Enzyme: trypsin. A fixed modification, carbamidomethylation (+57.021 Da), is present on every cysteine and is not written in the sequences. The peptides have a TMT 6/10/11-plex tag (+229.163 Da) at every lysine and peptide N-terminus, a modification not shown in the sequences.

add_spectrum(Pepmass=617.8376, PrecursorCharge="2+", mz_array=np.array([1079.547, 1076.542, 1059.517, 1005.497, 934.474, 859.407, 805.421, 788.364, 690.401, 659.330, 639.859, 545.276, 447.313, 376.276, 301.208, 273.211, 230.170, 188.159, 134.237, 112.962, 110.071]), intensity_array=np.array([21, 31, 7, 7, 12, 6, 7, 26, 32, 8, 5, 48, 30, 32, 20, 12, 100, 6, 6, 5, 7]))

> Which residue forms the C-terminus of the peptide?
Lysine [K].

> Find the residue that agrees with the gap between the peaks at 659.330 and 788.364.
With a residue mass of 129.043, glutamate (E) matches the gap of 129.034.

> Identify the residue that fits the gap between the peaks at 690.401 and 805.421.
The gap is 115.020, which matches aspartate (D), residue mass 115.027.

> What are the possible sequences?
* AEDNEAK (prob. 0.99)

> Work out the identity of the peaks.
| m/z | ion |
|---|---|
| 376.276 | y(1) |
| 447.313 | y(2) |
| 690.401 | y(4) |
| 805.421 | y(5) |
| 934.474 | y(6) |
| 301.208 | b(1) |
| 545.276 | b(3) |
| 659.330 | b(4) |
| 788.364 | b(5) |
| 859.407 | b(6) |
| 273.211 | a(1) |
| 230.170 | whole tag |

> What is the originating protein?
Serine/threonine-protein kinase Nek1 (NEK1, Q96PY6), residues 458 to 464.

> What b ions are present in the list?
b1, b3, b4, b5 and b6.